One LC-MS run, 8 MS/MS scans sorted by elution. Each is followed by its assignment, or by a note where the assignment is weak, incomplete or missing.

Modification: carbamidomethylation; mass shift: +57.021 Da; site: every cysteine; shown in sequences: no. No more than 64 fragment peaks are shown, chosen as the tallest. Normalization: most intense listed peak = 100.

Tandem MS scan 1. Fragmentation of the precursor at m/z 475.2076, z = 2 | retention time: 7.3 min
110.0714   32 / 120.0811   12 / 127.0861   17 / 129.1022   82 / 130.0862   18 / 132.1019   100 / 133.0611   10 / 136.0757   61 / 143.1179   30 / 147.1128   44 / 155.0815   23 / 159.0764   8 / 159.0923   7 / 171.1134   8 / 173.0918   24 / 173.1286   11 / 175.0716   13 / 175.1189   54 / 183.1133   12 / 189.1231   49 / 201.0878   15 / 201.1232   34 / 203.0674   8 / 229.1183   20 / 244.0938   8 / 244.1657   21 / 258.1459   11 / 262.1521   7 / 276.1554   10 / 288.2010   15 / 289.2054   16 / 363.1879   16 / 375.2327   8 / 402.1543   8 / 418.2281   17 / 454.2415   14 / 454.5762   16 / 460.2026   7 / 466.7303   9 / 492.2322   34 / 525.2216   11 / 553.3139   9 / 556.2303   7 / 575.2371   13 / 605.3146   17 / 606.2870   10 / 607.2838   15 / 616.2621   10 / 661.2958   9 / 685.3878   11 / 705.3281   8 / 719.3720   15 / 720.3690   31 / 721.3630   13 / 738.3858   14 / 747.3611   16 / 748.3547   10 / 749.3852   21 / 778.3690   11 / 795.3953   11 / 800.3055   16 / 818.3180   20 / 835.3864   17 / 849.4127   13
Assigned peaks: {"y1 +L": 132.1019, "y2 +G": 189.1231, "y7": 747.3611, "b2 +DS": 203.0674, "b4 +KE": 460.2026, "b5 +D": 575.2371, "b8 +EGG": 818.3180, "y2-H2O": 171.1134, "b8-H2O": 800.3055, "a2": 175.0716}
Proposed peptide: DSKEDEGGL
ID confidence: near certain, 99%

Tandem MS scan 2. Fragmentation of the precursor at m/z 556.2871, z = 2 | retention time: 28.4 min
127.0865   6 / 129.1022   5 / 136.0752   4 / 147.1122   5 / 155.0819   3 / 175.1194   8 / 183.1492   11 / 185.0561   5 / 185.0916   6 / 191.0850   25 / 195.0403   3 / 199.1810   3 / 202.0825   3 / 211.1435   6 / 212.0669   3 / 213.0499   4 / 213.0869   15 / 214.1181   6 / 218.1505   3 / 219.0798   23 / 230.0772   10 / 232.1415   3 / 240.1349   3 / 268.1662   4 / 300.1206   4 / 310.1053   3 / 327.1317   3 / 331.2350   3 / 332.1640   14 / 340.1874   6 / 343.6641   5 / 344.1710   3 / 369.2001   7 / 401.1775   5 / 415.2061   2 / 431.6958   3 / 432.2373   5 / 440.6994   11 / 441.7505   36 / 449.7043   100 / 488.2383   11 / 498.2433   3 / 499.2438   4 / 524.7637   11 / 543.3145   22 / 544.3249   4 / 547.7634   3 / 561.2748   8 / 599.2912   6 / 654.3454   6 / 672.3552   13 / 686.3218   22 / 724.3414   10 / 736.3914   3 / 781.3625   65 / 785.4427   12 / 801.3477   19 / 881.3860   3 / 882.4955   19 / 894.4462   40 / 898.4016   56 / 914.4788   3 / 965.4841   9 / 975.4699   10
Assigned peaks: {"y1 +K": 147.1122, "y2 +A": 218.1505, "y3 +L": 331.2350, "y5 +PD": 543.3145, "y6 +E": 672.3552, "y7 +L": 785.4427, "y8 +P": 882.4955, "y8 2+": 441.7505, "b2 +DN": 230.0772, "b3 +P": 327.1317, "y1-H2O": 129.1022, "y6-H2O": 654.3454, "b2-H2O": 212.0669, "b2-NH3": 213.0499, "b3-NH3": 310.1053, "a2": 202.0825}
Proposed peptide: DNPLEPDLAK
ID confidence: near certain, 99%

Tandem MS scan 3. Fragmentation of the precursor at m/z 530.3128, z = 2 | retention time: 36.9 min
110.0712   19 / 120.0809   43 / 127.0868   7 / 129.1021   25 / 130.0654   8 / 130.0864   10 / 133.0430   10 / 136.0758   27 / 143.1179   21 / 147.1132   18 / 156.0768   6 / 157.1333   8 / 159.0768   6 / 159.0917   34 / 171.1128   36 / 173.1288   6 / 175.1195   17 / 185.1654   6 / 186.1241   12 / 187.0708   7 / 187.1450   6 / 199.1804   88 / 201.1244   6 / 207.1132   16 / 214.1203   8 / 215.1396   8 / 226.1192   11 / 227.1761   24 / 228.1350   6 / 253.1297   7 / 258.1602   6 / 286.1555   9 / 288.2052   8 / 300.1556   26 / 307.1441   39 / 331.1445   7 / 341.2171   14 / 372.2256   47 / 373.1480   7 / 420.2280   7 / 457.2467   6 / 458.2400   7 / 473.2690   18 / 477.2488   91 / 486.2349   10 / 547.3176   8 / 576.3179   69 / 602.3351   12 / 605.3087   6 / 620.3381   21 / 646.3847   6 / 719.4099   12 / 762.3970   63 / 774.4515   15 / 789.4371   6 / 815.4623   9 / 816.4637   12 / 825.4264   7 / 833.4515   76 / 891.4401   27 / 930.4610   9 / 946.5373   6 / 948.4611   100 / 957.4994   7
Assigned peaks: {"y1 +K": 147.1132, "y3 +PQ": 372.2256, "y4 +T": 473.2690, "y5 +F": 620.3381, "y6 +V": 719.4099, "y7 +N": 833.4515, "y8 +I": 946.5373, "b2 +LI": 227.1761, "b3 +N": 341.2171, "y1-H2O": 129.1021, "y1-NH3": 130.0864, "y4-H2O 2+": 228.1350, "y5-H2O": 602.3351, "a2": 199.1804, "F immonium": 120.0809}
Proposed peptide: LINVFTPQK
ID confidence: toss-up, 50%
Not ruled out: LLNVFTPQK (toss-up, 50%)
The I/L forms fit the peaks equally well.
Probable co-eluting peptide: LGEWVGLCK [z=2] - b2 171.1128, b3 300.1556, y2 307.1441, y3 420.2280, y4 477.2488, b4 486.2349, y5 576.3179, y6 762.3970, y7 891.4401, y8 948.4611

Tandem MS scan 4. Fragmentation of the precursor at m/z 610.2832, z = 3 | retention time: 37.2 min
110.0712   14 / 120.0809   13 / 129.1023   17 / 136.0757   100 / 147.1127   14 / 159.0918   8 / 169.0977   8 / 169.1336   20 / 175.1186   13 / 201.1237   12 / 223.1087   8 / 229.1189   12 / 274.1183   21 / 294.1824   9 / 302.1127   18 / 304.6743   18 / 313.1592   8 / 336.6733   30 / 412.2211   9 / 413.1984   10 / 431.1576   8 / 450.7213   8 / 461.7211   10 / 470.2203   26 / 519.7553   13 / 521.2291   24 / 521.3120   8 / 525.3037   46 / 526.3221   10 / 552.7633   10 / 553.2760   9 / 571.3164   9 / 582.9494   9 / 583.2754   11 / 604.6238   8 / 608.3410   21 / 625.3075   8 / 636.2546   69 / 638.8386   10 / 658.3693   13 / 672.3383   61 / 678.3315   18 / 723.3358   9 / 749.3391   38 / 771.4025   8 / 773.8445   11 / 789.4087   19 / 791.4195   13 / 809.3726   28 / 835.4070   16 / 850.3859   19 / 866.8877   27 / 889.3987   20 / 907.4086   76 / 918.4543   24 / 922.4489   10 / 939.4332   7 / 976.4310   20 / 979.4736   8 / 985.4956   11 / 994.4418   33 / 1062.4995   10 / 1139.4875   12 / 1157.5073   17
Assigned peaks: {"y1 +K": 147.1127, "y8": 907.4086, "y9 +S": 994.4418, "y10 +Y": 1157.5073, "b5": 672.3383, "b5 2+": 336.6733, "b6 +Y": 835.4070, "b7 +S": 922.4489, "b7 2+": 461.7211, "y1-H2O": 129.1023, "y8-H2O": 889.3987, "y9-H2O": 976.4310, "y10-H2O": 1139.4875, "Y immonium": 136.0757, "W immonium": 159.0918}
Proposed peptide: KEDWIYSDMDPSKSK
ID confidence: very likely, 90%
Probable co-eluting peptide: DWEMHVQFK [z=2] - y2 294.1824, b2 302.1127, b3 431.1576, y4 521.3120, y5 658.3693, y6 789.4087, y7 918.4543

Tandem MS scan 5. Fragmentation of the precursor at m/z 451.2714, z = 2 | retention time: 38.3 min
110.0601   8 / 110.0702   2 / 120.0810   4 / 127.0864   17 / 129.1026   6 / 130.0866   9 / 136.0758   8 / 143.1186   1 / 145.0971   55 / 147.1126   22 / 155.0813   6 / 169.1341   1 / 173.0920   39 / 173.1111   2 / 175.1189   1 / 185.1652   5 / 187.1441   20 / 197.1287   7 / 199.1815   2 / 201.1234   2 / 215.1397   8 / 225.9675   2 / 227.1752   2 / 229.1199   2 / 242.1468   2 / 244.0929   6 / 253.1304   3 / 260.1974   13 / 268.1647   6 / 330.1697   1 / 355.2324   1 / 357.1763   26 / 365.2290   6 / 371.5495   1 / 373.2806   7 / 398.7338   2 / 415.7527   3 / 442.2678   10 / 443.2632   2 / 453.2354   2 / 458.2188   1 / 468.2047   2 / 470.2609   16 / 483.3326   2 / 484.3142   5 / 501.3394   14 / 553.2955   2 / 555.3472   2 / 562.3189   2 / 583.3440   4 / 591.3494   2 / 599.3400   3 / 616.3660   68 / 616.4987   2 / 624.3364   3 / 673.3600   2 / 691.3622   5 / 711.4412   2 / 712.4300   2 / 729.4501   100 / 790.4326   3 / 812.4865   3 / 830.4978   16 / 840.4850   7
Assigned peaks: {"y1 +K": 147.1126, "y2 +L": 260.1974, "y3 +L": 373.2806, "y4 +Q": 501.3394, "y5 +D": 616.3660, "y6 +L": 729.4501, "y6 2+": 365.2290, "y7 +T": 830.4978, "y7 2+": 415.7527, "b2 +AT": 173.0920, "y1-H2O": 129.1026, "y1-NH3": 130.0866, "y4-H2O": 483.3326, "y4-NH3": 484.3142, "y5-NH3": 599.3400, "y6-H2O": 711.4412, "y6-NH3": 712.4300, "y7-H2O": 812.4865, "b2-H2O": 155.0813, "b3-H2O": 268.1647, "b6-H2O": 624.3364, "a2": 145.0971, "prec-H2O 2+": 442.2678, "int. TL-CO": 187.1441, "int. TL-H2O": 197.1287, "int. LL-CO": 199.1815, "int. LD-CO": 201.1234, "int. TL": 215.1397, "int. LL": 227.1752, "int. LD": 229.1199, "int. DQ": 244.0929, "int. QLL": 355.2324, "int. LDQ": 357.1763, "int. LDQL": 470.2609}
Proposed peptide: ATLDQLLK
ID confidence: near certain, 99%

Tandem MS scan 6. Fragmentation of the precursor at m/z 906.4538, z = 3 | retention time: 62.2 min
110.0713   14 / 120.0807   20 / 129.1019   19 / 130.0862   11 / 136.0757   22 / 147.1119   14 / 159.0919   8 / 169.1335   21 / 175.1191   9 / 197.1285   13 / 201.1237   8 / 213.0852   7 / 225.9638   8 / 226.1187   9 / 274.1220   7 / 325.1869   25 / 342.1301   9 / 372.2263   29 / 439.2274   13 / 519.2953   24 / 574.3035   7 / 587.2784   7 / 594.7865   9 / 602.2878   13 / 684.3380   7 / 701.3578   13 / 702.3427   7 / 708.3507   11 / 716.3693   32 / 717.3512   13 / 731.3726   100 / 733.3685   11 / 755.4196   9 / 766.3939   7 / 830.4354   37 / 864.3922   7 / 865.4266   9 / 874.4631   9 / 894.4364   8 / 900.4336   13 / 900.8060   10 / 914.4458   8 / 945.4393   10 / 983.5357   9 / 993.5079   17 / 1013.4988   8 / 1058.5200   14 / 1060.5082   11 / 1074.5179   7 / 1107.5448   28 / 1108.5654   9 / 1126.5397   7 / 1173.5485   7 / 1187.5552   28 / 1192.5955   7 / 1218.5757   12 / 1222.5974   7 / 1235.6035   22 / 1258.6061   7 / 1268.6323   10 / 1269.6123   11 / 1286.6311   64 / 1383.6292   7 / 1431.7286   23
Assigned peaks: {"y1 +K": 147.1119, "y3 +PQ": 372.2263, "y4 +F": 519.2953, "y6 +PD": 731.3726, "y7 +V": 830.4354, "y8 +Y": 993.5079, "y9 +N": 1107.5448, "y10 +Q": 1235.6035, "y12 +PV": 1431.7286, "y12 2+": 716.3693, "y21 2+": 1222.5974, "b2 +LC": 274.1220, "b8": 945.4393, "b9 +L": 1058.5200, "b10 +E": 1187.5552, "b11 +V": 1286.6311, "b20 2+": 1173.5485, "y1-H2O": 129.1019, "y1-NH3": 130.0862, "y10-NH3": 1218.5757, "b11-H2O": 1268.6323, "b11-NH3": 1269.6123, "b13-NH3 2+": 733.3685, "prec-H2O 3+": 900.4336, "int. VP-CO": 169.1335, "int. VP": 197.1285, "int. PD": 213.0852, "int. PQ": 226.1187, "int. PVQ": 325.1869, "int. PVQN": 439.2274, "int. PVQNYV": 701.3578, "F immonium": 120.0807, "Y immonium": 136.0757}
Proposed peptide: LCEEGKLDLEVPVQNYVPDFPQK
ID confidence: near certain, 99%

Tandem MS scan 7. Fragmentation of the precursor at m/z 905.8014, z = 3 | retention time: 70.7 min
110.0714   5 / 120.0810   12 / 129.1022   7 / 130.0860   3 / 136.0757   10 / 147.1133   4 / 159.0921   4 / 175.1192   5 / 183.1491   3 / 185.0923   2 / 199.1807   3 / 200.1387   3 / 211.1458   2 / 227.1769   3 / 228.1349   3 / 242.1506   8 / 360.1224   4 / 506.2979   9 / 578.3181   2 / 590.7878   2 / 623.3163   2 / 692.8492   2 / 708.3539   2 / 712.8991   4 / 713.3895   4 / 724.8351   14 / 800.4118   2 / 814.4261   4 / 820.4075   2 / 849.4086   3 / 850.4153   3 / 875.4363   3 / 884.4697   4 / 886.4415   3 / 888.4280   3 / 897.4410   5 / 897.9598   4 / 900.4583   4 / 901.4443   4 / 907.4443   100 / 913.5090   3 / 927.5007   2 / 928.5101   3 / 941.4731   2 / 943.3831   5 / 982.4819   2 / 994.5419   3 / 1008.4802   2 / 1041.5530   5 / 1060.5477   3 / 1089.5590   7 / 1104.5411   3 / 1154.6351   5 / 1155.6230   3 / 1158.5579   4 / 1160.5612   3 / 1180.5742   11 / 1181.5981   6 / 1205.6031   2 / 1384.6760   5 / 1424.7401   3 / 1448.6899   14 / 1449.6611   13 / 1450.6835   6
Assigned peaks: {"y1 +K": 147.1133, "y4 +PYV": 506.2979, "y6 +SD": 708.3539, "y10": 1089.5590, "y13 +PM[+15.9949]D": 1448.6899, "y13 2+": 724.8351, "b2 +LQ": 242.1506, "b8": 814.4261, "b9 +I": 927.5007, "b10 +N": 1041.5530, "b11 +L": 1154.6351, "y1-H2O": 129.1022, "y1-NH3": 130.0860, "y13-CH4SO": 1384.6760, "y16-NH3 2+": 886.4415, "prec-CH4SO 3+": 884.4697, "int. PM[+15.9949]D": 360.1224, "Y immonium": 136.0757, "b9 isotope": 928.5101}
Proposed peptide: LQVTVSEGINLIPM[+15.9949]DPNGLSDPYVK
ID confidence: very likely, 90%

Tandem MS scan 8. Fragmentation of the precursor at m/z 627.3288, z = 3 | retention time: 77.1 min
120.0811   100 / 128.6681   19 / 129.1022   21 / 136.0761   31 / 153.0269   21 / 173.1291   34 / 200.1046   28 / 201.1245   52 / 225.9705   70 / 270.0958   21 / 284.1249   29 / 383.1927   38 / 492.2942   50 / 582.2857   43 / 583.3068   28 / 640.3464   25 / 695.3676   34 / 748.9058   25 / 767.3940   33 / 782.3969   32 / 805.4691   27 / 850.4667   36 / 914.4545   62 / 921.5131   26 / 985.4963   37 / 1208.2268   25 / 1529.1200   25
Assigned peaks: {"y4": 492.2942, "y6 +QM[+15.9949]": 767.3940, "y7 +F": 914.4545, "y8 +A": 985.4963, "b2 +LS": 201.1245, "b6": 583.3068, "b8 +AQ": 782.3969, "a2": 173.1291, "int. AQ": 200.1046, "int. PDA": 284.1249, "int. PDAV": 383.1927, "int. PDAVAQ": 582.2857, "F immonium": 120.0811}
Proposed peptide: LSPDAVAQLAFQM[+15.9949]GFLR
ID confidence: very likely, 90%

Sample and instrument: Sample: Scophthalmus maximus. Turbot were injected intraperitoneally with PBS, live Edwardsiella piscicida EIB202, or inactivated EIB202 to test how immune stimulation changes the liver lipid droplet proteome. Liver lipid droplets were isolated 48 hours after injection and analysed by label-free quantitative proteomics. Proteolytic enzyme: trypsin. Fragmentation: HCD; instrument: Q Exactive HF.